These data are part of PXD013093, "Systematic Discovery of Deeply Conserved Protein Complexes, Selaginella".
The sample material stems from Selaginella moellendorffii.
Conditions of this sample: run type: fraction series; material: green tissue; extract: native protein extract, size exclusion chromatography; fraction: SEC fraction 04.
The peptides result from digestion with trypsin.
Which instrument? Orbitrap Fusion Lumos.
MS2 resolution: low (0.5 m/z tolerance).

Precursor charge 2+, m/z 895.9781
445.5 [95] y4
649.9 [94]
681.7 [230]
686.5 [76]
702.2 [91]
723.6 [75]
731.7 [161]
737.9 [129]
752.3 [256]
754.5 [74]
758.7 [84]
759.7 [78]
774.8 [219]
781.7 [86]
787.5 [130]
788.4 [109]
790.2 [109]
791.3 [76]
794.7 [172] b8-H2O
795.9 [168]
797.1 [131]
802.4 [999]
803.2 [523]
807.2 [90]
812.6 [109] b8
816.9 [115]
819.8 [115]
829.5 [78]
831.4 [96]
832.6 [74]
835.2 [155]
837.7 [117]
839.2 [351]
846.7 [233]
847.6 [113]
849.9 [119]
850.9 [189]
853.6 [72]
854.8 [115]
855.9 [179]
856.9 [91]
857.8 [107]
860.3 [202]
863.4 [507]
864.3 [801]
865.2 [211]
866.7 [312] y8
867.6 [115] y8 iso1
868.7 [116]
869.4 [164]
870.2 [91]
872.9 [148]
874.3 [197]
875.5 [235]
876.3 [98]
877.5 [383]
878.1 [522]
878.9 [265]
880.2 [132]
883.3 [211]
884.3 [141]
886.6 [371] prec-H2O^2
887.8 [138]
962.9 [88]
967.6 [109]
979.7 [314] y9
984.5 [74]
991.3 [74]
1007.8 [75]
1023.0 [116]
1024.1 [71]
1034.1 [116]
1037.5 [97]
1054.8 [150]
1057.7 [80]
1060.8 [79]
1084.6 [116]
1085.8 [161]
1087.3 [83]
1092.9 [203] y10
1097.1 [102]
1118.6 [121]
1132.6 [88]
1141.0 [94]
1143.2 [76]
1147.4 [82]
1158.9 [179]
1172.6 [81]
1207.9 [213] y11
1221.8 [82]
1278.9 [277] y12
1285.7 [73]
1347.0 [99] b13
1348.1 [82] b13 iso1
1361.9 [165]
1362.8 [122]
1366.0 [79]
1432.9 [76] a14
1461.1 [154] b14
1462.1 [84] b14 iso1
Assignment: AAQEIADIINGHINPSK (0.65) / anything else (0.35)
Measured neutral mass: 1789.942 Da